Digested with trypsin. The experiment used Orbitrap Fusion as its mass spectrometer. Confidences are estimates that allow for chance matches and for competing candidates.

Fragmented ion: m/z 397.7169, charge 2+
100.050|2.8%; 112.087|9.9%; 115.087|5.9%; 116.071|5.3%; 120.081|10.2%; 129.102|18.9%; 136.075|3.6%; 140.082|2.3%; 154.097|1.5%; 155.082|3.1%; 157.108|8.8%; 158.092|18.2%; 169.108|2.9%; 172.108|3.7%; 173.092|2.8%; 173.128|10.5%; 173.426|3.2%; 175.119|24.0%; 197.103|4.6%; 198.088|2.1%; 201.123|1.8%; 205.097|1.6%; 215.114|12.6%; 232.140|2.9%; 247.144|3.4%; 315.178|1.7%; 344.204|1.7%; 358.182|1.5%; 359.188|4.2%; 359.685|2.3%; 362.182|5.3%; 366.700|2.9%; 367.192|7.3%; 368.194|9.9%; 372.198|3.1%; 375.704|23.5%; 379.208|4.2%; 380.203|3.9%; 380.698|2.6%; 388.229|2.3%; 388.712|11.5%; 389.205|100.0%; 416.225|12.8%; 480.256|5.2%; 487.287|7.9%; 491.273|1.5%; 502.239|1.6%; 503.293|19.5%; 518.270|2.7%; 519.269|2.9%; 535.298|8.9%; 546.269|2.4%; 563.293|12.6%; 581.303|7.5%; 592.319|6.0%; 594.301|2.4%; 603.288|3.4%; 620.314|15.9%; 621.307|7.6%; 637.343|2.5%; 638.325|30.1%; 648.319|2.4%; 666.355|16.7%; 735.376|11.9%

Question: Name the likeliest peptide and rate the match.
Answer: RGTTFGR
Conf.: confident

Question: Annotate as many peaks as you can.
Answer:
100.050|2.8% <n/a>; 112.087|9.9% <immonium R-17>; 115.087|5.9% <n/a>; 116.071|5.3% <n/a>; 120.081|10.2% <immonium F>; 129.102|18.9% <n/a>; 136.075|3.6% <n/a>; 140.082|2.3% <n/a>; 154.097|1.5% <n/a>; 155.082|3.1% <n/a>; 157.108|8.8% <y1-18>; 158.092|18.2% <y1-17>; 169.108|2.9% <n/a>; 172.108|3.7% <n/a>; 173.092|2.8% <n/a>; 173.128|10.5% <n/a>; 173.426|3.2% <n/a>; 175.119|24.0% <y1>; 197.103|4.6% <b2-17>; 198.088|2.1% <n/a>; 201.123|1.8% <n/a>; 205.097|1.6% <int. FG>; 215.114|12.6% <y2-17>; 232.140|2.9% <y2>; 247.144|3.4% <n/a>; 315.178|1.7% <b3>; 344.204|1.7% <n/a>; 358.182|1.5% <n/a>; 359.188|4.2% <n/a>; 359.685|2.3% <n/a>; 362.182|5.3% <y3-17>; 366.700|2.9% <n/a>; 367.192|7.3% <n/a>; 368.194|9.9% <n/a>; 372.198|3.1% <n/a>; 375.704|23.5% <n/a>; 379.208|4.2% <y3>; 380.203|3.9% <n/a>; 380.698|2.6% <n/a>; 388.229|2.3% <a4>; 388.712|11.5% <precursor-18^2+>; 389.205|100.0% <precursor-17^2+>; 416.225|12.8% <b4>; 480.256|5.2% <y4>; 487.287|7.9% <n/a>; 491.273|1.5% <n/a>; 502.239|1.6% <n/a>; 503.293|19.5% <n/a>; 518.270|2.7% <n/a>; 519.269|2.9% <n/a>; 535.298|8.9% <a5>; 546.269|2.4% <b5-17>; 563.293|12.6% <b5>; 581.303|7.5% <y5>; 592.319|6.0% <a6>; 594.301|2.4% <n/a>; 603.288|3.4% <b6-17>; 620.314|15.9% <b6>; 621.307|7.6% <n/a>; 637.343|2.5% <n/a>; 638.325|30.1% <y6>; 648.319|2.4% <n/a>; 666.355|16.7% <n/a>; 735.376|11.9% <n/a>

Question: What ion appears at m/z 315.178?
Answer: m/z 315.178: b3, the first 3 residues (RGT), charge 1+.

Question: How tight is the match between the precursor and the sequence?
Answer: With a calculated m/z of 397.7170, the error comes to -0.3 ppm.